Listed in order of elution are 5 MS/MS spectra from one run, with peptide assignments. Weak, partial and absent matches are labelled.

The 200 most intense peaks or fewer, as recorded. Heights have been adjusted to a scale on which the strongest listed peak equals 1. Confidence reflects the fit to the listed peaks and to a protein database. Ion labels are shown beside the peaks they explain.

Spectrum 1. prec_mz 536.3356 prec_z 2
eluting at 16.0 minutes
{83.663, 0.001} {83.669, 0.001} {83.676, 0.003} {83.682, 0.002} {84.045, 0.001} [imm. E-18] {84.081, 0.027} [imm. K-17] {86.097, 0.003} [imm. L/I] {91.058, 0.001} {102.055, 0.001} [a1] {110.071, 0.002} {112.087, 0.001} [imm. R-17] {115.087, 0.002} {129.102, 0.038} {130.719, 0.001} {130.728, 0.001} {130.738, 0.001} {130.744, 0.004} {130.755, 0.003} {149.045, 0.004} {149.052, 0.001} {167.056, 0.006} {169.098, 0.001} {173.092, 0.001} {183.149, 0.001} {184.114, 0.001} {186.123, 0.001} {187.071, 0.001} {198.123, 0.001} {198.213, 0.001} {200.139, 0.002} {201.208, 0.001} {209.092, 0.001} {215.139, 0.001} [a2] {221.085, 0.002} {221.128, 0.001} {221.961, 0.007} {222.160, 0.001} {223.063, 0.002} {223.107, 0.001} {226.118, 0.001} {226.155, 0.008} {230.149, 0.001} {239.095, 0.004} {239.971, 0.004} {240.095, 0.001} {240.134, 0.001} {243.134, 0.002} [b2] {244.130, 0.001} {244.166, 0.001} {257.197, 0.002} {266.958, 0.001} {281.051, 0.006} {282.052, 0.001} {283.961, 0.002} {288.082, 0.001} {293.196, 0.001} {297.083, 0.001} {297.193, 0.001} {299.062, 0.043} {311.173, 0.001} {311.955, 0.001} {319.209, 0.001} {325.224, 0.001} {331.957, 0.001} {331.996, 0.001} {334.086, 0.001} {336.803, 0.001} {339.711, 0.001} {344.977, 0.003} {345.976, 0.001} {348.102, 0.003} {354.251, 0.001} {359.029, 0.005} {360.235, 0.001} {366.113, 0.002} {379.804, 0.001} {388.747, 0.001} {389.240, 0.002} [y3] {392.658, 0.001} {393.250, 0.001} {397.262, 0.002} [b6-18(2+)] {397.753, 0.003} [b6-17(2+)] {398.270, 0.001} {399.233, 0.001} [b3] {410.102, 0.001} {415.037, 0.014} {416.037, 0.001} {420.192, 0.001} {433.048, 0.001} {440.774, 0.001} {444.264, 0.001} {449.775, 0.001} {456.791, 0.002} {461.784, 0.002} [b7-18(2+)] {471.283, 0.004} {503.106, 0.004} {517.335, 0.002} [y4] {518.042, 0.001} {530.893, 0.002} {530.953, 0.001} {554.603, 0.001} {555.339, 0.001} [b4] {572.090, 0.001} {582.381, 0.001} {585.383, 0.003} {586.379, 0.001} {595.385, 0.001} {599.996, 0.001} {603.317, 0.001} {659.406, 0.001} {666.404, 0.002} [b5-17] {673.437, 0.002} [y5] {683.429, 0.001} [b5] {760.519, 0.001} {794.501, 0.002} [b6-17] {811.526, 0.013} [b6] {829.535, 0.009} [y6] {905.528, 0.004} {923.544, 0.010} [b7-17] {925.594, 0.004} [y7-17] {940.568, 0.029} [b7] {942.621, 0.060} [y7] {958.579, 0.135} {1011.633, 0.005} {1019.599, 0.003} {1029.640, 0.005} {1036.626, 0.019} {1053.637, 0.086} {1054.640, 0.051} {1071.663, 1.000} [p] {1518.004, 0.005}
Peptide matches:
  ELRRKKEI, probability 90%
Mods: none
Monoisotopic mass: 1070.6560 Da
Bonds covered: 7 of 7
Source protein: Probable ATP-dependent RNA helicase DDX17 (DDX17, Q92841)

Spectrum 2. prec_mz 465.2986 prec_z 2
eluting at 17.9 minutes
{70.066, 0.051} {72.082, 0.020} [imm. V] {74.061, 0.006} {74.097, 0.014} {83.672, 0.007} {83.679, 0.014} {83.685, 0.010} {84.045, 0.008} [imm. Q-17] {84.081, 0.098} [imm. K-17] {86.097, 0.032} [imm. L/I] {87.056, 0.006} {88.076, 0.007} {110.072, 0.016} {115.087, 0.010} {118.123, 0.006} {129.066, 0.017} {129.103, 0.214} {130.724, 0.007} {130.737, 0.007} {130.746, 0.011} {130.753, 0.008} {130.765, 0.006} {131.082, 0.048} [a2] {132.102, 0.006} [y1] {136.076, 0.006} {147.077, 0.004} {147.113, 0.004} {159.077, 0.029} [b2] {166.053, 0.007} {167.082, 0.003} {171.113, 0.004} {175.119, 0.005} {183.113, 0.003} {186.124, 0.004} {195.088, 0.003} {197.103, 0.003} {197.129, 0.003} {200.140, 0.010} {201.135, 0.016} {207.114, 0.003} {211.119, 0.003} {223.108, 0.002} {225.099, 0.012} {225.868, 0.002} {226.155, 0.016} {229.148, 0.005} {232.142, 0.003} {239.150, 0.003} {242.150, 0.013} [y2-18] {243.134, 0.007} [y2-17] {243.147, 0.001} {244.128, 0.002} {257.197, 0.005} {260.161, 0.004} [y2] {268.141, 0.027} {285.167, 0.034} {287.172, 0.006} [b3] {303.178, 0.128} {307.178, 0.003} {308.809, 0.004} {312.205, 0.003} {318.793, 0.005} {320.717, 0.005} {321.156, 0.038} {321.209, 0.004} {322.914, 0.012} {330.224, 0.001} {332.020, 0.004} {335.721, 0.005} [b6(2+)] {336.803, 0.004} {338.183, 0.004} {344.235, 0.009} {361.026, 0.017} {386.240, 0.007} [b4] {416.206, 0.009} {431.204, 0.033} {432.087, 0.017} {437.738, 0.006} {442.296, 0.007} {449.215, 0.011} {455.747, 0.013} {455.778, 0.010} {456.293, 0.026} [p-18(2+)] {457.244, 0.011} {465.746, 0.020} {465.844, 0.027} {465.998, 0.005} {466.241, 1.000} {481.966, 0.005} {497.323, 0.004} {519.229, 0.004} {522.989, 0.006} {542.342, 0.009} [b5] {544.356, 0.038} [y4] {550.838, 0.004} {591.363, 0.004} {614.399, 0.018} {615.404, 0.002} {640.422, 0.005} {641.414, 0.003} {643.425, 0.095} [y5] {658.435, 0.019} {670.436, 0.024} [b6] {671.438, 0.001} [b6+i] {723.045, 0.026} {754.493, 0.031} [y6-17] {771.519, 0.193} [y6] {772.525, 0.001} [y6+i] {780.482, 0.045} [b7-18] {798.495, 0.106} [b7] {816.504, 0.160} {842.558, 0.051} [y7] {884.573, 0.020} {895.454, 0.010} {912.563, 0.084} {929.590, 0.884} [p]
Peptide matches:
  SAKVRKQL, probability 99%
Mods: none
Monoisotopic mass: 928.5818 Da
Bonds covered: 7 of 7
Source protein: Cyclic GMP-AMP synthase (CGAS, Q8N884)

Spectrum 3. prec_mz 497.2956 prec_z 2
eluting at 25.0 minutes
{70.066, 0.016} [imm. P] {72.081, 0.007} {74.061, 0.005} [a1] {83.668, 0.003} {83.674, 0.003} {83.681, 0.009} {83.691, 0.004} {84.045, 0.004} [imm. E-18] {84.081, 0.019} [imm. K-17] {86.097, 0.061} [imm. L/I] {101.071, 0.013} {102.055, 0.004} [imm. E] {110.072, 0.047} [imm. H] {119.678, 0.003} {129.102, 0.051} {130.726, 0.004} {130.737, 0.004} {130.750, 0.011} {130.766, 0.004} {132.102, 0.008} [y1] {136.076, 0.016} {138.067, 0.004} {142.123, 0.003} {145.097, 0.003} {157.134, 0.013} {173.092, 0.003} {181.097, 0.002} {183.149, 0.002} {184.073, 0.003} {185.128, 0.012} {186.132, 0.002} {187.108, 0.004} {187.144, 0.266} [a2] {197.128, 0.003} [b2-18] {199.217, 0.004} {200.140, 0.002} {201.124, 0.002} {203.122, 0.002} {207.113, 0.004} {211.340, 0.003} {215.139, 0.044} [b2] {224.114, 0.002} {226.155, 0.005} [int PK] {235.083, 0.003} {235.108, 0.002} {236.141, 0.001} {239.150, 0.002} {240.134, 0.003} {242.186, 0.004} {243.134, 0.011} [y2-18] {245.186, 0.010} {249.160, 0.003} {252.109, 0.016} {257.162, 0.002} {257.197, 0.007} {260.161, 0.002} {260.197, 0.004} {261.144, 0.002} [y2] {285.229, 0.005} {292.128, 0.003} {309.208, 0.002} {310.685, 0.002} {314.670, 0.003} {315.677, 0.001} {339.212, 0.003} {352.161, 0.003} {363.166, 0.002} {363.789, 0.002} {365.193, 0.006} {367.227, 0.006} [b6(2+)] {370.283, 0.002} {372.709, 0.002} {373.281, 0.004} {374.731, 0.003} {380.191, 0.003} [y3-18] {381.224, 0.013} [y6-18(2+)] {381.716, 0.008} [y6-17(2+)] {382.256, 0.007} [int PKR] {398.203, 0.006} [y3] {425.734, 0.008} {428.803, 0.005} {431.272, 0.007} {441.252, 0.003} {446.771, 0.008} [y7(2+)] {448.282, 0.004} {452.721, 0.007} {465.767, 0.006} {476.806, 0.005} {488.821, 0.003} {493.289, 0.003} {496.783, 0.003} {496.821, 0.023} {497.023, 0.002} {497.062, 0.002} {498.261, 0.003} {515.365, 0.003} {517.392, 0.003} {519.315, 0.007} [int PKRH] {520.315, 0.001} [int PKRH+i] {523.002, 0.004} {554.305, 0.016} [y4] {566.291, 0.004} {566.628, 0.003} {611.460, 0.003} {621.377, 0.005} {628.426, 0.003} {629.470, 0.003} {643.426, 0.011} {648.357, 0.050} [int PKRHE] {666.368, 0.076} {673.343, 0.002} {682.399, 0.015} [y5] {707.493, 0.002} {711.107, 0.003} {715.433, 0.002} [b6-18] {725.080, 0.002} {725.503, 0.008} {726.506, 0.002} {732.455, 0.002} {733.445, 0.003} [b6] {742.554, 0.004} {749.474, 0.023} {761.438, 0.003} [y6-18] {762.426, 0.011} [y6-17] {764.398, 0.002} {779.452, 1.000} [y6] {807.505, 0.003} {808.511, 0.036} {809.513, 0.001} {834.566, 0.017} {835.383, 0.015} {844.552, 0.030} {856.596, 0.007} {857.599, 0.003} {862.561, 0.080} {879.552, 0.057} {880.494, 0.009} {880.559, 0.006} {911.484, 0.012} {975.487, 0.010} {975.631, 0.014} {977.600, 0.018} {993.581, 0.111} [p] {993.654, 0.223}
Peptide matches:
  TIPKRHEL, probability 80%
  TLPKGARPGP, probability 10%
More than one sequence is compatible with the scan.
Likely interfering peptide: HNLKKKIL (2+, m/z 497.33): y2 245.19, b2 252.11, b3 365.19, y3 373.28, b4 493.29, y5 629.47, y6 742.55, b6 749.47, y7 856.60, b7 862.56

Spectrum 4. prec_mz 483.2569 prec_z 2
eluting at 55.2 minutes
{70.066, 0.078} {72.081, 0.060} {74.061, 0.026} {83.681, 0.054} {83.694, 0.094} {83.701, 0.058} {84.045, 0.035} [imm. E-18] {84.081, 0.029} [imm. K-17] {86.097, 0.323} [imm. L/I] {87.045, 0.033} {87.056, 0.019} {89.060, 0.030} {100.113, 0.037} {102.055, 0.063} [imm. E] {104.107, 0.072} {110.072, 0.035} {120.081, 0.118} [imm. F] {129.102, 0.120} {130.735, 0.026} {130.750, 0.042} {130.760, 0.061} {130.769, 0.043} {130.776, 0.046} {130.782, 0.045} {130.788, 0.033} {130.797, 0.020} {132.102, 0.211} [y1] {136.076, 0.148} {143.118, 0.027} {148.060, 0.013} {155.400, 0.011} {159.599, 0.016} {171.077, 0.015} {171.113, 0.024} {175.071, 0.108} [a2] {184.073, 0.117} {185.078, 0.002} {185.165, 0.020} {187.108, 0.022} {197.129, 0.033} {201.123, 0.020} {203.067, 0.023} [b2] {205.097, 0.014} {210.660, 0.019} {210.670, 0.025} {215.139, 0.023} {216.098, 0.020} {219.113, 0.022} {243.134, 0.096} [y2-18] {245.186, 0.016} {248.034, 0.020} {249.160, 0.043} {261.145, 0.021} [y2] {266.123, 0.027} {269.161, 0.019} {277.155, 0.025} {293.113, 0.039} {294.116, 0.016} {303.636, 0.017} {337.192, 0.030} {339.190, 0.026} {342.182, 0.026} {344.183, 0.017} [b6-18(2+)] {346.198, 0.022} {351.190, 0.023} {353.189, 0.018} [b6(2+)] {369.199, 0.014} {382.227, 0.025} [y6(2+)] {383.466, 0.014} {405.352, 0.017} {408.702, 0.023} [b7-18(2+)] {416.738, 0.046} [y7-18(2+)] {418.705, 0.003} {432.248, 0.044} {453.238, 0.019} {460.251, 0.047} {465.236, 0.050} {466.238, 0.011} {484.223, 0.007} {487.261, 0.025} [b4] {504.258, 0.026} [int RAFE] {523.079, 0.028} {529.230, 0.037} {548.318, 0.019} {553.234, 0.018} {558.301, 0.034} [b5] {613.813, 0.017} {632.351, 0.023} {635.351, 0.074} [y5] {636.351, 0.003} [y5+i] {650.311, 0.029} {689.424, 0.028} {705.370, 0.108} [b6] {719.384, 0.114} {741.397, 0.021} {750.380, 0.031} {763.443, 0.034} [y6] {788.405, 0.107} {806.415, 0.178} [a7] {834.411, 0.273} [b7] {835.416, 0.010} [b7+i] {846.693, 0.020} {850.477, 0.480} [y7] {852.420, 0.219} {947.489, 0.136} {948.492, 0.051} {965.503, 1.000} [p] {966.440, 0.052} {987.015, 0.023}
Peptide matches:
  DSKRAFEL, probability 99%
Mods: none
Monoisotopic mass: 964.4978 Da
Bonds covered: 7 of 7
Source protein: Flotillin-2 (FLOT2, Q14254)

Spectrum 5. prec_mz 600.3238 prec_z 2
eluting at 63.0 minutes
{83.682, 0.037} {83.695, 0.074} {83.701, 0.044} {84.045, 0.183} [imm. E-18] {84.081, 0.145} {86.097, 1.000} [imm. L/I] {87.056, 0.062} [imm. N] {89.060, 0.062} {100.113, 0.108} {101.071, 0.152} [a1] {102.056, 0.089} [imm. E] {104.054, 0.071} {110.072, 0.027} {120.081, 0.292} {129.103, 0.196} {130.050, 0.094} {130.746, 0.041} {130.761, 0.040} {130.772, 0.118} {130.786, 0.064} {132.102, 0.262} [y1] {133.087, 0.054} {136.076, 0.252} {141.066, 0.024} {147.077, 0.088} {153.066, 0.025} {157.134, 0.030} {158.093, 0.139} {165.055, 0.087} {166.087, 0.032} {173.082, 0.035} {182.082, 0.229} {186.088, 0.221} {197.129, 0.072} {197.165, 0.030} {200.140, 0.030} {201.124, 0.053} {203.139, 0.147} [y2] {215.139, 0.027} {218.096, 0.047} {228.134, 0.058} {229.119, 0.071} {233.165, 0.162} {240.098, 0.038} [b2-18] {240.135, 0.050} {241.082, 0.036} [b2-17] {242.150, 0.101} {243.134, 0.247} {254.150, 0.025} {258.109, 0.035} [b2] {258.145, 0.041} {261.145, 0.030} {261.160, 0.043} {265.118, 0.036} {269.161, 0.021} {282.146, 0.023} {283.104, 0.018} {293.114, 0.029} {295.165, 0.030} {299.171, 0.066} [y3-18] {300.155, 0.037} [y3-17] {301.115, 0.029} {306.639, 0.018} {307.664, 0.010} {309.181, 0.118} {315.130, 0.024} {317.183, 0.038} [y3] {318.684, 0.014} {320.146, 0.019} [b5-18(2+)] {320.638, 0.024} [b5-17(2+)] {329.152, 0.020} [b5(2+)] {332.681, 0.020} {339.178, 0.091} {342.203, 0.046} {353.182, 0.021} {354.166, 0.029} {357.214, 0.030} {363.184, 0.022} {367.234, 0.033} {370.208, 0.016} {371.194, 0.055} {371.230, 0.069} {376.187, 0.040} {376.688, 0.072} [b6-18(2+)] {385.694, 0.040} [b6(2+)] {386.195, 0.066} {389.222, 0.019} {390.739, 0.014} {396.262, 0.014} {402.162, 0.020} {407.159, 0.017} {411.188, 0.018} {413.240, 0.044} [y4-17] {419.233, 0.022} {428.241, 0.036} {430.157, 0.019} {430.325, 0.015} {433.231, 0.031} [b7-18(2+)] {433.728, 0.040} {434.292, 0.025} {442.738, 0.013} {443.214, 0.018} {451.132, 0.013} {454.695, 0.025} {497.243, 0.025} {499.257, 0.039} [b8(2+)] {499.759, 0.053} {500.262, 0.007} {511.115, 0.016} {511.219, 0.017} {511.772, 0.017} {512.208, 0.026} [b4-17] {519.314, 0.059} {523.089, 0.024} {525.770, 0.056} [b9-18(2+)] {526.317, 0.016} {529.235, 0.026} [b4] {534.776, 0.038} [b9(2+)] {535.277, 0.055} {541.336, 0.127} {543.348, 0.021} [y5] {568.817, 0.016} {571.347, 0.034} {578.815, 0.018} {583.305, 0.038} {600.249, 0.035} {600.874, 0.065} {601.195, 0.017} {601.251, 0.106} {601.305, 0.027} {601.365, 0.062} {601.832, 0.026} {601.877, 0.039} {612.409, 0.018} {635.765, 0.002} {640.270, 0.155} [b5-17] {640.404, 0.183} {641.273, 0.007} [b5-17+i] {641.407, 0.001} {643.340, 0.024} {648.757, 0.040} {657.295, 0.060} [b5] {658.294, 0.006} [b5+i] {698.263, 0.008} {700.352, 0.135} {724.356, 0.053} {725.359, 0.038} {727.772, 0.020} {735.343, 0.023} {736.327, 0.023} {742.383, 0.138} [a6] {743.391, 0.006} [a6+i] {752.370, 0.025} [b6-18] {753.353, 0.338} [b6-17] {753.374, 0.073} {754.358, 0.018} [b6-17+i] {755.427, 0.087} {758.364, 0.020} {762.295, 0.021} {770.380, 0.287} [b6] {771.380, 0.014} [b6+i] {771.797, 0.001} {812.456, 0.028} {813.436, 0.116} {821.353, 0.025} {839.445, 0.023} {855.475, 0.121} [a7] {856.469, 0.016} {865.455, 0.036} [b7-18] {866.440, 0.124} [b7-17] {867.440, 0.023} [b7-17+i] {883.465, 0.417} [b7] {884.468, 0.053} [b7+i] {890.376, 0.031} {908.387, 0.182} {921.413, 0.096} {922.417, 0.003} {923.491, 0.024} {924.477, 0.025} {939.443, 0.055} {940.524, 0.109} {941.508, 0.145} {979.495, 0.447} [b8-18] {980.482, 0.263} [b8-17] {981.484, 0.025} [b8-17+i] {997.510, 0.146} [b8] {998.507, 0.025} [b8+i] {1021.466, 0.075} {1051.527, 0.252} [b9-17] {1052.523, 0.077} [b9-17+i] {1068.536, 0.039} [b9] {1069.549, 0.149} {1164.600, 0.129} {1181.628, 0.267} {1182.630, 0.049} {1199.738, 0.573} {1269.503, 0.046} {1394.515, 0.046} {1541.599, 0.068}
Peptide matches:
  QEDRQLINAL, probability 99%
Mods: none
Monoisotopic mass: 1198.6306 Da
Bonds covered: 7 of 9
Source protein: Collagen alpha-3(VI) chain (COL6A3, P12111)

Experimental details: The origin of the sample is Homo sapiens. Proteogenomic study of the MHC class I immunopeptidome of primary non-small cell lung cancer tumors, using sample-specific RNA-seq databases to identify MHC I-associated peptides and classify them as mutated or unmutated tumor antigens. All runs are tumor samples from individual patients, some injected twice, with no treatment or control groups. The sample: material: lung tumor tissue; clinical group: non-small cell lung carcinoma; extract: MHC class I immunoprecipitation (W6/32), eluted peptides. No protease step here; the peptides were measured undigested. The spectra were recorded on orbitrap.